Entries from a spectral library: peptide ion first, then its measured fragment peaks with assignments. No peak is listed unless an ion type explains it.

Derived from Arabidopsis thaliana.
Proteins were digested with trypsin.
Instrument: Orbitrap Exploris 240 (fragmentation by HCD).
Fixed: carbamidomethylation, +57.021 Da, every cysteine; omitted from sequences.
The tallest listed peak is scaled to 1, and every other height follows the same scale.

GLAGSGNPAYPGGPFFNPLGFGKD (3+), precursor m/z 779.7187
[120.0812, 0.562] <imm F>
[136.0763, 0.510] <imm Y>
[143.1185, 1.000] <a2>
[171.1134, 0.517] <b2>
[212.1041, 0.133] <internal-PGG>
[214.1565, 0.143] <a3>
[242.1510, 0.129] <b3>
[299.1728, 0.360] <b4>
[319.1626, 0.173] <y3>
[523.2516, 0.172] <y5>
[539.2599, 0.062] <b7-H2O>
[557.2703, 0.075] <b7>
[725.3633, 0.306] <b9>
[733.3913, 0.300] <y7>
[847.4355, 0.147] <y8>
[888.4247, 0.126] <b10>
[994.5035, 0.094] <y9>
[1099.5243, 0.099] <b13>
[1449.7205, 0.144] <y14>
Estimated confidence: 0.99